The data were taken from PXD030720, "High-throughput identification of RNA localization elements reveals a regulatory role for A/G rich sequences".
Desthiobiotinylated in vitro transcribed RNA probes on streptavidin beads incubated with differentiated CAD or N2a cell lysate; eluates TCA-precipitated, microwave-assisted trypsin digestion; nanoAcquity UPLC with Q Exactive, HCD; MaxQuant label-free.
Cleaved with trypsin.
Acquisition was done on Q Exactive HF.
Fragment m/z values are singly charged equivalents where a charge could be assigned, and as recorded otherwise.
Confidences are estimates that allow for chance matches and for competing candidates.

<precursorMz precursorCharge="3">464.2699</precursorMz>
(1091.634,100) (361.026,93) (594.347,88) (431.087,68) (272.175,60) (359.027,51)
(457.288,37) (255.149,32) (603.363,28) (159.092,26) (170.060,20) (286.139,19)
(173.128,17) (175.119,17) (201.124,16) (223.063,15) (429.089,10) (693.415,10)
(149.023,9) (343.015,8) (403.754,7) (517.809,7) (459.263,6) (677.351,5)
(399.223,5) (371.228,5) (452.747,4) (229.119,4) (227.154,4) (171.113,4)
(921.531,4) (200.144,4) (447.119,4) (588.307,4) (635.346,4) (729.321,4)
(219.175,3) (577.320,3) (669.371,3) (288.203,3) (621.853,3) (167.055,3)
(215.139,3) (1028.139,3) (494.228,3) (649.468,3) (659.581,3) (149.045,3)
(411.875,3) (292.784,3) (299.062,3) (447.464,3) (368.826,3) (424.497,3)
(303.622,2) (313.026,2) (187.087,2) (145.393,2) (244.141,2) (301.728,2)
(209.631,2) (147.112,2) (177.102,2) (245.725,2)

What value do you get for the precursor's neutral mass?
1389.788 Da, i.e. (m/z − 1.00728) × 3.

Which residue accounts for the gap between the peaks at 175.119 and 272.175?
The gap comes to 97.056. The residue that fits is proline (P), residue mass 97.053.

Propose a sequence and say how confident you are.
WIGLDLVHGKPR (99%)

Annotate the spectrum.
159.092 immonium W, 171.113 IG internal, 175.119 y1, 201.124 LD-CO internal, 229.119 LD internal, 272.175 y2, 286.139 GLD internal, 399.223 IGLD internal, 403.754 y7 2+, 457.288 y4, 517.809 y9 2+, 577.320 y5-NH3, 594.347 y5, 693.415 y6, 921.531 y8, 1091.634 y10

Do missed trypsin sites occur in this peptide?
Missed sites: 0.

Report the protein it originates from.
T-complex protein 1 subunit alpha (Tcp1, P11983), residues 485 to 496.

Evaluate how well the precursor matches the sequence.
Calc. m/z 464.2700, error -0.2 ppm.

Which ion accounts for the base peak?
Ion: y10. m/z: 1091.634. Corresponds to the last 10 residues (GLDLVHGKPR), charge 1+.